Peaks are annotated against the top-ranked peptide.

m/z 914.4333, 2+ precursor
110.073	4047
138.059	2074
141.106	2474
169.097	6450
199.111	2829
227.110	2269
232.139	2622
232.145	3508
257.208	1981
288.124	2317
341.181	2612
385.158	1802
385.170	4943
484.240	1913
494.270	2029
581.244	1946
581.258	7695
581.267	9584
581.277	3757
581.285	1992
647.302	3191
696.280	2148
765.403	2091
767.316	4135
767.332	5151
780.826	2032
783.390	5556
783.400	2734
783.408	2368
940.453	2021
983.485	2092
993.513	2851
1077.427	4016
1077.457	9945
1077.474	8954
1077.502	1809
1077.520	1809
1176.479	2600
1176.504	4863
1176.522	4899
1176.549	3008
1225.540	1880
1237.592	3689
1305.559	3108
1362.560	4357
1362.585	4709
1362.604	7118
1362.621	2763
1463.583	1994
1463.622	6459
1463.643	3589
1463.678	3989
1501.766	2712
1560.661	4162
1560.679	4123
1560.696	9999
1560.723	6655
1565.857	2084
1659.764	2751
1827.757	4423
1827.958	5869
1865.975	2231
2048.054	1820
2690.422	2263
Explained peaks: 232.139 -> y2 | 581.267 -> y5 | 767.332 -> y7 | 1077.457 -> y9 | 1176.522 -> y10 | 1362.604 -> y12 | 1463.643 -> y13 | 1560.696 -> y14 | 1659.764 -> y15 | 169.097 -> b2 | 1463.678 -> b14-H2O | 385.170 -> int(PTGE) | 484.240 -> int(PTGEV) | 647.302 -> int(PTGEVY)
Ranking:
* APVPTGEVYFADSFDRG - near certain
Formula: C83H118N20O27
Monoisotopic mass: 1826.8475 Da
Error: +2.5 ppm
Matched intensity: 32%
Bonds covered: 9 of 16
From protein: Calnexin (CANX, P27824)
Species: Homo sapiens
Neutral mass: 1826.852 Da

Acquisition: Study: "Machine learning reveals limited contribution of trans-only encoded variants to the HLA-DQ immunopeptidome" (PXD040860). Material from Homo sapiens was analysed. Sample details: run type: fraction series; strain: IHW09084; material: HLA-homozygous B lymphoblastoid cells; medium: RPMI with 15% fetal bovine serum and sodium pyruvate; extract: HLA-DQ-bound peptides (SPVL3 antibody affinity eluate); fraction: RP-HPLC fraction 23. Prep note: protease digestion skipped. Source instrument: TripleTOF 5600.